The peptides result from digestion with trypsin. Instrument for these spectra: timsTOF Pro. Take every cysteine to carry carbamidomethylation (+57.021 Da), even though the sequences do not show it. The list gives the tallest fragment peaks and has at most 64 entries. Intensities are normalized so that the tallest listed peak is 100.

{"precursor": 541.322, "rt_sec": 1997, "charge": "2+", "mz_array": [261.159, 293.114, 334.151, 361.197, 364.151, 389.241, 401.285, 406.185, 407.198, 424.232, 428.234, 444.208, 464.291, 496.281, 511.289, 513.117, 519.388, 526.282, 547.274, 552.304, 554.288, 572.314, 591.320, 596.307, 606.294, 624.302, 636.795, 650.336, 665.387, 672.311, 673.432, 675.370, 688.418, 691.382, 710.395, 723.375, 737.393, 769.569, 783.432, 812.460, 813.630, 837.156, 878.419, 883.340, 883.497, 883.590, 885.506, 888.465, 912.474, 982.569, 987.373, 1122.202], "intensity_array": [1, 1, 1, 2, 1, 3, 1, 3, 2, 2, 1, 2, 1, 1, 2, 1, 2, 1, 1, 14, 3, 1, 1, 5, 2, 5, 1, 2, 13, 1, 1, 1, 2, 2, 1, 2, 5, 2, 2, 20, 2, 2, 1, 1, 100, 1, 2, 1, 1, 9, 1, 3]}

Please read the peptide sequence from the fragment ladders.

The precursor ion (m/z 541.322, charge 2+) has a neutral mass of 1080.629 Da.

y ladder from the C-terminus, baseline water + proton = 19.018:
y? 389.241: +370.223 = a stretch that the mass alone does not identify
y? 552.304: +163.063 = Y
y? 665.387: +113.083 = L/I
y? 812.460: +147.073 = F
y? 883.497: +71.037 = A
y? 982.569: +99.072 = V
Step from the last y ion to MH+: 99.07 = V

So far the sequence reads VVAFLY<370.223>, with masses in place of the unread parts. Leu and Ile weigh the same, so both are written L.

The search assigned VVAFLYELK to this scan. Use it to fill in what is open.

370.223 = ELK (calculated 370.222)
The whole peptide comes to 1080.622 Da, against 1080.629 measured.

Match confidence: firm
Labelled peaks:
int(FL)	261.159
int(YE)	293.114
y3	389.241
y4	552.304
y5	665.387
y6	812.460
y7	883.497
y8	982.569